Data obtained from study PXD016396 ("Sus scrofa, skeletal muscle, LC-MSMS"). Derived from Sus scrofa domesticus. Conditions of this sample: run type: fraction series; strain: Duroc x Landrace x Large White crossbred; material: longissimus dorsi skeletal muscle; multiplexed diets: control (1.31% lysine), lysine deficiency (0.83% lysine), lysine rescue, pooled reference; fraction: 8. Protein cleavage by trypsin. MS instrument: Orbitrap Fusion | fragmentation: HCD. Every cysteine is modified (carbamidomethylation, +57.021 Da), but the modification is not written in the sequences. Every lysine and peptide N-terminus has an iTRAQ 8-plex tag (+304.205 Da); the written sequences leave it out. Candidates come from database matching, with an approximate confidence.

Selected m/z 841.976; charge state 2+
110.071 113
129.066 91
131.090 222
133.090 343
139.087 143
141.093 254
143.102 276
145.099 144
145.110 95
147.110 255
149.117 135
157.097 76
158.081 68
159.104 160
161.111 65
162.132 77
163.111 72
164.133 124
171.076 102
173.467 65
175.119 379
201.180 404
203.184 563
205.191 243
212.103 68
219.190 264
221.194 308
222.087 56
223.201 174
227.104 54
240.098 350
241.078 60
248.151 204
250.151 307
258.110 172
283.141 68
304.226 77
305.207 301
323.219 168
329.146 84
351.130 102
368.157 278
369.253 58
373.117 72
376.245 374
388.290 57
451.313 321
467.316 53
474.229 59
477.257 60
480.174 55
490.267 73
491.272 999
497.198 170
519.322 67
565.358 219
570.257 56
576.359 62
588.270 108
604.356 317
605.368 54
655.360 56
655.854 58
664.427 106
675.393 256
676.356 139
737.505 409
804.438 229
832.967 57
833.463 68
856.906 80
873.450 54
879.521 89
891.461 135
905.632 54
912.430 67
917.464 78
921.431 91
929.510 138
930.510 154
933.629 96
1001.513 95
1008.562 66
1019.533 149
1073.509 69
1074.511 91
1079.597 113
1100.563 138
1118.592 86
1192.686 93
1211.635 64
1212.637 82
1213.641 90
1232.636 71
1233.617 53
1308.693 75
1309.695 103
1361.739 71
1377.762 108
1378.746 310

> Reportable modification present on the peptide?
No modification to report.

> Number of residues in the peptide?
10 residues long.

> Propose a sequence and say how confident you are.
ADIAESQVNK
ID confidence: 99%
Other contenders: nothing close

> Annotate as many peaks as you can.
{"y1": 451.313, "y2": 565.358, "y3": 664.427, "y5": 879.521, "y6": 1008.562, "y7": 1079.597, "y8": 1192.686, "b1": 376.245, "b2": 491.272, "b3": 604.356, "b4": 675.393, "b5": 804.438, "b6": 891.461, "b7": 1019.533, "b8": 1118.592, "b9": 1232.636, "b6-H2O": 873.450, "b7-H2O": 1001.513, "b8-H2O": 1100.563, "a3": 576.359, "precursor-H2O^2+": 832.967, "precursor-NH3^2+": 833.463}

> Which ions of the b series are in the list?
b1, b2, b3, b4, b5, b6, b7, b8 and b9.

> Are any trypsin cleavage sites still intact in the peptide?
None.

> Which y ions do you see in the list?
y1, y2, y3, y5, y6, y7 and y8.